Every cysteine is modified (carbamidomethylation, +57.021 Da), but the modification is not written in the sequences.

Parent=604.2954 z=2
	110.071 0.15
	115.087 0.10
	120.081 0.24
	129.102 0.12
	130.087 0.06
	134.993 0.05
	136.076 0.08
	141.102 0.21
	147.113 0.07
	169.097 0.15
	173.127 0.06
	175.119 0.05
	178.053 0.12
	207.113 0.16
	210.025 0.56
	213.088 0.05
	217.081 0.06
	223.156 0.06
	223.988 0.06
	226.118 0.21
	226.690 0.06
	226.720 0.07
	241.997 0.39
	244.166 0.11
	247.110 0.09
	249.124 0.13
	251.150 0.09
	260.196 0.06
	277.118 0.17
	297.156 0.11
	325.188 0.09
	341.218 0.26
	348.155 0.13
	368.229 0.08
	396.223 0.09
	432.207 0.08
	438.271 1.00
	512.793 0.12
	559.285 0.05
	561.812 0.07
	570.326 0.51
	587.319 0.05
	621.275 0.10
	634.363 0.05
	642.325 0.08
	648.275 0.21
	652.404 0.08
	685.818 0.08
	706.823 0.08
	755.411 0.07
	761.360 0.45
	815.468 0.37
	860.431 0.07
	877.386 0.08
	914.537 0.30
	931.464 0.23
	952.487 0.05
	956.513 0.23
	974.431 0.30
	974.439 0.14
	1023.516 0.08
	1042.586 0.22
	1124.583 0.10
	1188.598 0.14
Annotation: 175.119 = y1+ +R, 432.207 = y3+ +PC, 648.275 = y5+ +SE, 761.360 = y6+ +L, 860.431 = y7+ +V, 931.464 = y8+ +A, 277.118 = b2+ +FE, 348.155 = b3+ +A, 249.124 = a2+, 120.081 = imm(F)
Candidate peptides:
1. FEAVLSEPCR (99%)
Molecular formula: C52H82N14O17S; Backbone bonds with an ion: 6 of 9; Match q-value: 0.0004; Organism: Homo sapiens; Observed mass: 1206.576 Da

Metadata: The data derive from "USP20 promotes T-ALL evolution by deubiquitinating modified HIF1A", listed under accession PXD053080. Species sampled: Homo sapiens. Recorded for this sample: material: cell lysate immunoprecipitate; genotype: USP20-Flag overexpression; treatment: anti-Flag (USP20-Flag) pull-down. Digestion: trypsin. The mass spectrometer was Orbitrap Exploris 480. Charge deconvolution was applied to those fragments whose charge was readable.